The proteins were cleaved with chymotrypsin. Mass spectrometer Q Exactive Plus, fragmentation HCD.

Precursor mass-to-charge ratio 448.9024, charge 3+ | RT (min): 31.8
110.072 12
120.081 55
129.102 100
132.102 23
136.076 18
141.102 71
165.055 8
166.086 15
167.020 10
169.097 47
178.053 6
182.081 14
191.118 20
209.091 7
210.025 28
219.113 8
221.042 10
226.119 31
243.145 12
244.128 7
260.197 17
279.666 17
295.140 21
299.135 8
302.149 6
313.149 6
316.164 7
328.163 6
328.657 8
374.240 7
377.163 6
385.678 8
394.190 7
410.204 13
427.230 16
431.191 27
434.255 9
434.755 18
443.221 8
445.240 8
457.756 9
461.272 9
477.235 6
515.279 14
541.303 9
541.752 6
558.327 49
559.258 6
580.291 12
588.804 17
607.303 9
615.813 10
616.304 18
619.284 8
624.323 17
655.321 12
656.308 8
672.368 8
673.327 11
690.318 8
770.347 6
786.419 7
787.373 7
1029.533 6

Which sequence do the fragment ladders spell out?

The precursor at m/z 448.9024, charge 3+, has a neutral mass of 1343.685 Da.

y series (read from the C-terminus; start 19.018, water plus a proton):
y1 132.102: +113.084 = L/I
y2 260.197: +128.095 = K
y3 374.240: +114.043 = N
y4 461.272: +87.032 = S
y5 558.327: +97.055 = P
y6 672.368: +114.041 = N
y 1029.533: +357.165 = a gap (residues unknown)
Difference between MH+ and the last y ion: 315.16 = a gap (residues unknown)

b series, N-terminal end first, starting from the mass of a proton (1.007):
b2 169.097: +168.090 = tentatively A + P, order unknown
b3 316.164: +147.067 = F
b4 431.191: +115.027 = D
b6 673.327: +242.136 = tentatively E + L/I, or K + N, order unknown
b7 787.373: +114.046 = N

Combined: <gap 168.090>FD<gap 242.136>NPSNKL. These steps give only the mass of each gap. Leu and Ile weigh the same, so both are written L.

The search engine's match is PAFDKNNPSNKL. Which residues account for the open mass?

168.090: PA, 168.090 by calculation
242.136: KN, 242.138 by calculation
The whole peptide comes to 1343.683 Da, against 1343.685 measured.

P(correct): 0.99
Interpreted peaks:
120.081,imm. F
132.102,y1
141.102,a2
169.097,b2
191.118,int AF-CO
219.113,int AF
243.145,int KN
244.128,int DK
260.197,y2
279.666,y5²⁺
299.135,int NPS
316.164,b3
328.163,b6-H2O²⁺
328.657,b6-NH3²⁺
374.240,y3
385.678,b7-NH3²⁺
394.190,b7²⁺
427.230,int PSNK
431.191,b4
457.756,y8²⁺
461.272,y4
541.303,y5-NH3
558.327,y5
580.291,y10-NH3²⁺
588.804,y10²⁺
607.303,b11²⁺
615.813,y11-NH3²⁺
624.323,y11²⁺
655.321,b6-H2O
656.308,b6-NH3
672.368,y6
673.327,b6
770.347,b7-NH3
787.373,b7
1029.533,y9